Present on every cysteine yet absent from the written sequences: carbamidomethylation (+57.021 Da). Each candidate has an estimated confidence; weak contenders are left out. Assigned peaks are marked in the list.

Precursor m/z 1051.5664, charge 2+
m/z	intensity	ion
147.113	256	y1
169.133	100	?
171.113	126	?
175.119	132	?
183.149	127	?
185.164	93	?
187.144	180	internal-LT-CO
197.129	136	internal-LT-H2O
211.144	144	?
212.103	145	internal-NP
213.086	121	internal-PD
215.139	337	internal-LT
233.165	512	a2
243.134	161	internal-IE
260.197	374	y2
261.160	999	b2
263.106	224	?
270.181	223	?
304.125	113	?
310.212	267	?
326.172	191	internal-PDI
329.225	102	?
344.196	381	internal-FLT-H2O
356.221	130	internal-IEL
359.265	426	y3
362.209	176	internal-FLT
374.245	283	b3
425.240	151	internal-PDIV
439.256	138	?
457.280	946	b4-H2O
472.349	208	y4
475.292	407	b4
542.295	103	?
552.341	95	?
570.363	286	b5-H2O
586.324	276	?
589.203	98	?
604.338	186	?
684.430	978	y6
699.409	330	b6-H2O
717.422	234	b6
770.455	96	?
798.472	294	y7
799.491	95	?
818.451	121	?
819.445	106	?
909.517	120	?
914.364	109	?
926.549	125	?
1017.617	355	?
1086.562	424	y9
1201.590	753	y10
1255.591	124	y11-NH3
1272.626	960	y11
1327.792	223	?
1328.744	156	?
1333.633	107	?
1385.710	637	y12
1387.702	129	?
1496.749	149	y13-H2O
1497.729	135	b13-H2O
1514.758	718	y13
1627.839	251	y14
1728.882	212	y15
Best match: IFLTIELADCQNPDIVLK
How sure: 99%
Lower-ranked matches: none
Formula: C95H156N22O29S | Monoisotopic mass: 2101.1129 Da | Mass error: +2.5 ppm | Precursor neutral mass: 2101.118 Da

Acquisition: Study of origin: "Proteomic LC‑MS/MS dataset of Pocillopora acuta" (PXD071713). Origin (species): Pocillopora acuta. Pools of 10 larvae extracted with TFA and neutralised with Tris, reduced (TCEP), alkylated (chloroacetamide), trypsin-digested and C18-desalted. NanoLC on CSH C18 with a 45 min gradient, Q Exactive HF, positive ESI, Top20 DDA. The sample: material: whole larvae (pool of 10); time: stage 4 settler. Proteins were cut into peptides with trypsin. Acquisition details: instrument Q Exactive HF, fragmentation HCD.